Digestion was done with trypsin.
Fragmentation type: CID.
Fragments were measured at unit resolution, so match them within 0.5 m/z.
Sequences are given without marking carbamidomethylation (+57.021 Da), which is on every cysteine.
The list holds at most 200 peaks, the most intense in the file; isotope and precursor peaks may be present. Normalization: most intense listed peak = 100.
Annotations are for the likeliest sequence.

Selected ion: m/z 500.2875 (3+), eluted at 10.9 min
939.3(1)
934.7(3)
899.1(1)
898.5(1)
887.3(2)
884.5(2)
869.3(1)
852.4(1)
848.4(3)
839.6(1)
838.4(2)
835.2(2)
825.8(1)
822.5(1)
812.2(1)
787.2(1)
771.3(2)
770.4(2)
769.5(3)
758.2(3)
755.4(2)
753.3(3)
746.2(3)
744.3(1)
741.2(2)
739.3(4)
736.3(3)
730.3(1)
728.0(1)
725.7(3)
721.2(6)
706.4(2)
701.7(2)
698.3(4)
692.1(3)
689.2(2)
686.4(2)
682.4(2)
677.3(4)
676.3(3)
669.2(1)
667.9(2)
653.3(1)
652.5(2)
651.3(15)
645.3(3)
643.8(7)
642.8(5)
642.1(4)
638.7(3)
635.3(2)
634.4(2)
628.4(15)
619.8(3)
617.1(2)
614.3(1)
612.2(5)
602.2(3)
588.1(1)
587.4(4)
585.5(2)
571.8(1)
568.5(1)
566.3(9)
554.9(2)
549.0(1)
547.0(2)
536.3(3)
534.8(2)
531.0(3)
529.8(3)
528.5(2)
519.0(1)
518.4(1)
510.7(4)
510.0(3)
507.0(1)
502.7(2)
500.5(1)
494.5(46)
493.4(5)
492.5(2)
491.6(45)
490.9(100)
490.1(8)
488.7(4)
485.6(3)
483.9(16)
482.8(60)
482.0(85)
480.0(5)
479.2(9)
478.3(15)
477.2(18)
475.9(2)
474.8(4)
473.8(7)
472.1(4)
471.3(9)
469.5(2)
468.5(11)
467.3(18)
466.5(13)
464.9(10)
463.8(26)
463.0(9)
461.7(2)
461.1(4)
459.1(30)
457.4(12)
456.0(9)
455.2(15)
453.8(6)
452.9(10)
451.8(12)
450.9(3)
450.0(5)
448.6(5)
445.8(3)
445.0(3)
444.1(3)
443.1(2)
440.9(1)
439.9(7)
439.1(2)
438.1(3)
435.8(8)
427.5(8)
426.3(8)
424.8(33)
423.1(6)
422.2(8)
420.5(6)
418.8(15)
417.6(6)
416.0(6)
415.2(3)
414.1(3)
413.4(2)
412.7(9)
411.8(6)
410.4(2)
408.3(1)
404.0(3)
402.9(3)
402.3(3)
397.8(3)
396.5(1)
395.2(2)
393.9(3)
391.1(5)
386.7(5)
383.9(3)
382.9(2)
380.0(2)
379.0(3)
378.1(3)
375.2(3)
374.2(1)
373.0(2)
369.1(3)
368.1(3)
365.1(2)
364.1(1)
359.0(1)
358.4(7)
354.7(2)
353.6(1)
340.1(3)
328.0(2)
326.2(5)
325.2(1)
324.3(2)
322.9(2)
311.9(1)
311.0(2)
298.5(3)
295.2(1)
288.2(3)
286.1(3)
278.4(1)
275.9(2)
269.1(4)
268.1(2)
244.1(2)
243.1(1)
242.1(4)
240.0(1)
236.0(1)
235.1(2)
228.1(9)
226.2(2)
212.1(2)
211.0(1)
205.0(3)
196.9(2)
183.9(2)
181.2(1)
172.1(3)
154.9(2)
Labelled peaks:
- 566.3: y5
- 848.4: y8
- 424.8: y8++
- 482.0: y9++
- 536.3: b5
- 651.3: b6
- 467.3: b9++
- 628.4: b12++
- 451.8: b13+++
- 494.5: p-H2O+++
Proposed sequence: GRPPKDPNAPPKPK 0.95
Mods: none | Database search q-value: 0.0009 | Residues the ladder does not order: G1-K5, P7-A9, P10-K12